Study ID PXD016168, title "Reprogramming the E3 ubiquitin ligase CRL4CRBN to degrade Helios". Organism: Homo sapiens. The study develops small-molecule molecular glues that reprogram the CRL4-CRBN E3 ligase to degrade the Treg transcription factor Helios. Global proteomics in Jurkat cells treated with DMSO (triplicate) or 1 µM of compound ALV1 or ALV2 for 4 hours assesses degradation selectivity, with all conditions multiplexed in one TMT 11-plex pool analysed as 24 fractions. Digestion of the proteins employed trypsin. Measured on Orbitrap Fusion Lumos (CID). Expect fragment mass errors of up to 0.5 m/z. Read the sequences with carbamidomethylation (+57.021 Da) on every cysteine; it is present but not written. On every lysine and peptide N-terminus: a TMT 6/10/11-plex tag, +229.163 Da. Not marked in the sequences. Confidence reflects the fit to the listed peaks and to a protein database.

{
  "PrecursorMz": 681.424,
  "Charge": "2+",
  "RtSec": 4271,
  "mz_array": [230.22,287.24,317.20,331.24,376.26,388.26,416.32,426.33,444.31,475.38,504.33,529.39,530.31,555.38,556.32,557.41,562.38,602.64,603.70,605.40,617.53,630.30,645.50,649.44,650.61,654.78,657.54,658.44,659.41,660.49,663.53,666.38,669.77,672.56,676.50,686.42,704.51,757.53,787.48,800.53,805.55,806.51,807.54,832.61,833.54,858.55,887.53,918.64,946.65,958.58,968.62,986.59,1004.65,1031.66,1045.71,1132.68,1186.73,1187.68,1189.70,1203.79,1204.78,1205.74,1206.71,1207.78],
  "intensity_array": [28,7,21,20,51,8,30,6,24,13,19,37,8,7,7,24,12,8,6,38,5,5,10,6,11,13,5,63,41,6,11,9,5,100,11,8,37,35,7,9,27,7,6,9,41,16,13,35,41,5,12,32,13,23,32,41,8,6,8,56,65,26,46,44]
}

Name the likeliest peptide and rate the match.
SVLEVTQK, probability 99%

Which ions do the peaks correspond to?
672.56 (p-18(2+)) | 658.44 (b4) | 376.26 (y1) | 946.65 (y6) | 833.54 (y5) | 605.40 (y3) | 529.39 (b3) | 704.51 (y4) | 757.53 (b5) | 986.59 (b7) | 1045.71 (y7) | 416.32 (b2) | 317.20 (b1) | 504.33 (y2) | 858.55 (b6) | 968.62 (b7-18) | 686.42 (y4-18) | 388.26 (a2) | 530.31 (b3 iso1) | 958.58 (a7)